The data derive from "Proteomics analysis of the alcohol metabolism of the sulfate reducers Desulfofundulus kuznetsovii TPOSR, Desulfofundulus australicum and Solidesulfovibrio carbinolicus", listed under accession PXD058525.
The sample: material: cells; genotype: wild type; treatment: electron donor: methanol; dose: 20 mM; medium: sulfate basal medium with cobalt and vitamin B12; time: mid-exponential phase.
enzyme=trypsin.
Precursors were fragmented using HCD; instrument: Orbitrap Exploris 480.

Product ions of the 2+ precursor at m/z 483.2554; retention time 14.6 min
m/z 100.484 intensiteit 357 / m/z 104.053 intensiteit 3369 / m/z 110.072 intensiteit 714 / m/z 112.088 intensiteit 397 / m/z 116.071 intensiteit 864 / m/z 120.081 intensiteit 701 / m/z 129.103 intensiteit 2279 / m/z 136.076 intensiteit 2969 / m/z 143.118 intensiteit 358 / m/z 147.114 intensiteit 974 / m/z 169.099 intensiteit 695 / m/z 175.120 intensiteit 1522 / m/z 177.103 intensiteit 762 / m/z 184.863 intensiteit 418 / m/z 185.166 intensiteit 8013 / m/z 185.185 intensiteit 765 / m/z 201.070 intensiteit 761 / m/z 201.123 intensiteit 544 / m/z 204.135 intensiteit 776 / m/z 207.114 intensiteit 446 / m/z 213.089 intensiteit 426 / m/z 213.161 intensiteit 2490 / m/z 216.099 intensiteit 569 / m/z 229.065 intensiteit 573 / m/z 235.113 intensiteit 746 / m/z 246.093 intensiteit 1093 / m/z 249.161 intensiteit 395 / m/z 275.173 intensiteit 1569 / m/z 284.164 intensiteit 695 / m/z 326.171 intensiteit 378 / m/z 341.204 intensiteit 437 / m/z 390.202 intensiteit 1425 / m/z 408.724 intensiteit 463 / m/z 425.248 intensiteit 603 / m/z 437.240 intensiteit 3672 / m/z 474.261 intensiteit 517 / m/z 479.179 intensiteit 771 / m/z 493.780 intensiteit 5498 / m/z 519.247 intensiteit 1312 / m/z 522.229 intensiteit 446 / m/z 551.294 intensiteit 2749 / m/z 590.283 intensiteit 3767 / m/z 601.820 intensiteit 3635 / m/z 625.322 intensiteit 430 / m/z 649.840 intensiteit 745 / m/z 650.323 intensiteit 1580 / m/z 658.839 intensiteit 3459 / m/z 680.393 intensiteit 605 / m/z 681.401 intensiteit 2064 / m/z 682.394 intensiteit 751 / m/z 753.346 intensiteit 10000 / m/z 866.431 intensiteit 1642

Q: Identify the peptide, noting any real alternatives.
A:
* VLYAEDAGK (prob. 0.99)

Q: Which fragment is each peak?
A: 147.114: y1 | 204.135: y2 | 275.173: y3 | 390.202: y4 | 519.247: y5 | 590.283: y6 | 753.346: y7 | 866.431: y8 | 213.161: b2 | 129.103: y1-H2O | 185.166: a2 | 479.179: int YAED | 136.076: Imm-Y

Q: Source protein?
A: NADH:ubiquinone oxidoreductase (C3Y92_00840, A0A4V0YQC9, Solidesulfovibrio carbinolicus), residues 536 to 544.

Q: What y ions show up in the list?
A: y1, y2, y3, y4, y5, y6, y7 and y8.

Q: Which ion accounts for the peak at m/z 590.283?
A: The ion y6 accounts for m/z 590.283: the last 6 residues (AEDAGK), charge 1+.